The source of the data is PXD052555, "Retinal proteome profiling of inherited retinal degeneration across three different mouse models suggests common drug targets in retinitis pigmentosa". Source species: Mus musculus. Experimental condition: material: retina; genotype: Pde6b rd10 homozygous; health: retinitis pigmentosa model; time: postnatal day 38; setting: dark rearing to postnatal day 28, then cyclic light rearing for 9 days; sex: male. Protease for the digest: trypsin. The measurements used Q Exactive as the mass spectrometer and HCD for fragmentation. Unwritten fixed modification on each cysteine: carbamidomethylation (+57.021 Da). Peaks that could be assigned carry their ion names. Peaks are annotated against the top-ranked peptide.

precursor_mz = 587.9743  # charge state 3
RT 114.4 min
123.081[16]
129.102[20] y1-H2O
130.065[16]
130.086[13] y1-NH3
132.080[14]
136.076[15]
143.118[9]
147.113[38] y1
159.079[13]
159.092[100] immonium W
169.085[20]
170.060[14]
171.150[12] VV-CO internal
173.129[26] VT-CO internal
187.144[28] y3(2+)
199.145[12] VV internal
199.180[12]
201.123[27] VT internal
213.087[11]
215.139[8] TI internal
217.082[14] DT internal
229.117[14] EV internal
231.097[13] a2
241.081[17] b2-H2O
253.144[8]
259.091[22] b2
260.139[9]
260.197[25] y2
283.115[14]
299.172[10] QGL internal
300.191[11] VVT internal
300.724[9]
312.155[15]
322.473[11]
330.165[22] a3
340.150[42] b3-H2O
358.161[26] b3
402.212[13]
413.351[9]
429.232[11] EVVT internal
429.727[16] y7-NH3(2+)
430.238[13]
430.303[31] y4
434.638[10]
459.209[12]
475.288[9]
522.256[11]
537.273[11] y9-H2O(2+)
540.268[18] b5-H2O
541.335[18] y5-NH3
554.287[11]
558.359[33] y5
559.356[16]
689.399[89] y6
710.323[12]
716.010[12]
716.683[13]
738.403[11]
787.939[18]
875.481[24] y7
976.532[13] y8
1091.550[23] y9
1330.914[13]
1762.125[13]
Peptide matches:
#1 EEVVTIDTWMQGLLK (confident, 99%)
Mods: none | Precursor mass error: -0.5 ppm | Bond coverage: 11 of 14 | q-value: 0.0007